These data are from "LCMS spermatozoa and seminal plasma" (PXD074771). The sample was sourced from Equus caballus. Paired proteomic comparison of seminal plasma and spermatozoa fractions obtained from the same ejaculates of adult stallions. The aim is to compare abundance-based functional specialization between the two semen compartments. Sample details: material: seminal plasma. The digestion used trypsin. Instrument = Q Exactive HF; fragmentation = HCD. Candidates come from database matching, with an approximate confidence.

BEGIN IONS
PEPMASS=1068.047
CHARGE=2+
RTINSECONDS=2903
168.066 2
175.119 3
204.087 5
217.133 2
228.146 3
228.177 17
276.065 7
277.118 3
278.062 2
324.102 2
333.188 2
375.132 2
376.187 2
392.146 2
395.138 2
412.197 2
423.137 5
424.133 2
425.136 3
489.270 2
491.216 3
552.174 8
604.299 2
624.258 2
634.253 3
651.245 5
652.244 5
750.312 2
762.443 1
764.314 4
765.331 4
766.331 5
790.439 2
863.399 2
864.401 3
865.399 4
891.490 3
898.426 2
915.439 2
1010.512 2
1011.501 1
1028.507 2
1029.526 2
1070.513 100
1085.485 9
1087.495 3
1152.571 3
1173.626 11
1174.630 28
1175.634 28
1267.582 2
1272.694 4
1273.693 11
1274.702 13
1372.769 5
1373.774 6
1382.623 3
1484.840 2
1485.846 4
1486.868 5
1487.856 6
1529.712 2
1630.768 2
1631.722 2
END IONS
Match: C[Carbamidomethyl]DFEVLVVPWQNTSSLLK
Estimated confidence: 90%
PTMs: carbamidomethylation on C1; Formula: C97H151N23O29S; Monoisotopic mass: 2134.0769 Da; Intensity explained: 12%; Residues whose order the peaks leave open: C1-D2, L6-V7, P9-Q11, N12-K18
Assigned peaks:
| m/z | ion |
|---|---|
| 1173.626 | y10 |
| 552.174 | b4 |
| 276.065 | b2 |
| 423.137 | b3 |
| 651.245 | b5 |
| 1272.694 | y11 |
| 863.399 | b7 |
| 1484.840 | y13 |
| 395.138 | a3 |
| 762.443 | y7 |